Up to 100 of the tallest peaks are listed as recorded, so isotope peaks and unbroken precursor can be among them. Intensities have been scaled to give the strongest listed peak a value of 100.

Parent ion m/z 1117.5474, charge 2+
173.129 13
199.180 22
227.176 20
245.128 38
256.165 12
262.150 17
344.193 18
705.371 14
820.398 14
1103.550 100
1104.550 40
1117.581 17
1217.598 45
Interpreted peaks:
| m/z | ion |
|---|---|
| 199.18 | a2 |
| 227.18 | b2 |
| 262.15 | y2 |
| 705.37 | y6 |
| 820.40 | y7 |
| 1103.55 | y10 |
| 1104.55 | y10 isotope |
| 1217.60 | y11 |
Best match: LILFDNDWNPSVDLQAMSR
Probability correct: 90%
Molecular formula: C99H152N26O31S | Theoretical neutral mass: 2233.0838 Da | Matched intensity: 73% | Cleavages seen: 6 of 18 | Protein: DNA repair and recombination protein RDH54 (RDH54, P38086) | Protein positions: 755-773

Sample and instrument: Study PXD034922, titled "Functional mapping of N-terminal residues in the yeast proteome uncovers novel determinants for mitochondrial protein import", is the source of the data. The sample is from Saccharomyces cerevisiae. Sample conditions: strain: BY4741; material: cells; genotype: ARD1-protein A tagged; treatment: bait Ard1p (NatA); extract: IgG affinity purification of translating ribosomes (sel-TRAP). Protease: trypsin. Instrument: Q Exactive (fragmentation by HCD).